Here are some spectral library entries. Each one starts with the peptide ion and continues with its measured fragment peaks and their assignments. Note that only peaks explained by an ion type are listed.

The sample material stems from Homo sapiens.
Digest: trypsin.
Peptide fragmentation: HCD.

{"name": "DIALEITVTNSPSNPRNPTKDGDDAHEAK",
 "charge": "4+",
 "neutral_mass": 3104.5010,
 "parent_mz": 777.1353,
 "peakList": [[129.102,155,"y1-H2O"],[147.113,60,"y1"],[157.134,153,"int. IA-CO"],[185.129,216,"int. IA"],[187.144,60,"int. IT-CO"],[197.128,81,"int. IT-H2O"],[201.123,999,"a2"],[215.139,243,"int. IT"],[216.098,105,"int. TN"],[218.149,83,"y2"],[229.118,536,"b2"],[243.134,191,"int. LE"],[300.155,644,"b3"],[314.171,219,"int. ALE"],[326.170,105,"int. EIT-H2O"],[344.181,66,"int. EIT"],[347.192,67,"y3"],[413.239,158,"b4"],[427.253,62,"int. IALE"],[484.251,71,"y4"],[524.270,64,"b5-H2O"],[542.281,130,"b5"],[555.289,208,"y5"],[670.315,103,"y6"],[751.017,94,"y21+++"],[817.724,102,"y23+++"],[825.897,173,"y15++"],[842.360,117,"y8"],[957.391,76,"y9"],[965.959,64,"y18-H2O++"],[974.959,421,"y18++"],[1018.480,136,"y19++"],[1018.977,226,"y19++ isotope"],[1075.499,261,"y20++"],[1117.007,132,"y21-H2O++"],[1126.022,455,"y21++"],[1175.556,160,"y22++"],[1226.083,131,"y23++"]]}
Confidence: 0.99